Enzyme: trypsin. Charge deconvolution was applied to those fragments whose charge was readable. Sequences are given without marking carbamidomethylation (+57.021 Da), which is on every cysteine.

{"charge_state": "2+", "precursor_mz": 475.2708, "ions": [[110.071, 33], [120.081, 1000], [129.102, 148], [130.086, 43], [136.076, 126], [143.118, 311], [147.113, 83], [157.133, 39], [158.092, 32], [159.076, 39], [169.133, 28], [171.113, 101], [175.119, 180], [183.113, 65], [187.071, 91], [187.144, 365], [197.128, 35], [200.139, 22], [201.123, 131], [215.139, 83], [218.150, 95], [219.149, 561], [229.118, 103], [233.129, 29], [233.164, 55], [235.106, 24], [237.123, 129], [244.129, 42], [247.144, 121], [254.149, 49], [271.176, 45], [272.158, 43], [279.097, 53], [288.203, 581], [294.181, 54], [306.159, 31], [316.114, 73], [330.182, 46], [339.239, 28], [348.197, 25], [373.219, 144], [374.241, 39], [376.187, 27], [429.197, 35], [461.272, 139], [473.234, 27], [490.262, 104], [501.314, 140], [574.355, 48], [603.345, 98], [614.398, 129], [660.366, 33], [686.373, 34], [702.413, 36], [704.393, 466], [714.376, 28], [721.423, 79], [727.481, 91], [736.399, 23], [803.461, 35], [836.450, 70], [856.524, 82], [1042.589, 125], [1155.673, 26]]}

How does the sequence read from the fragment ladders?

The neutral mass calculated from the precursor m/z 475.2708 and charge 2+ is 948.527 Da.

y ions: C-terminus first, starting mass water plus a proton (19.018):
y1 147.113: +128.095 = K
y2 218.150: +71.037 = A
y 374.241: +156.091 = a mass that would fit R, or G + V
y 461.272: +87.031 = S
y 574.355: +113.083 = L/I
y 721.423: +147.068 = F
y 836.450: +115.027 = D
From: last y ion; to: whole peptide (MH+); difference: 113.08 = L/I

b fragments, read from the N-terminus, starting with one proton (1.007):
b2 229.118: +228.111 = a mass that would fit D + L/I, or E + V, or M + P
b3 376.187: +147.069 = F

From these steps alone: LDFLS{156.091}AK. Any L could be I.

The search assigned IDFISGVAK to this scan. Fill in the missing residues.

- GV: calculated 156.090, observed 156.091
Total: 948.528 Da calculated, 948.527 Da from the precursor.

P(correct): 99%
Annotated peaks: 120.081 is immonium F | 129.102 is y1-H2O | 130.086 is y1-NH3 | 147.113 is y1 | 200.139 is y2-H2O | 201.123 is a2 | 218.150 is y2 | 229.118 is b2 | 244.129 is int(SGV) | 374.241 is y4 | 376.187 is b3 | 461.272 is y5 | 574.355 is y6 | 704.393 is y7-NH3 | 714.376 is b7-H2O | 721.423 is y7 | 836.450 is y8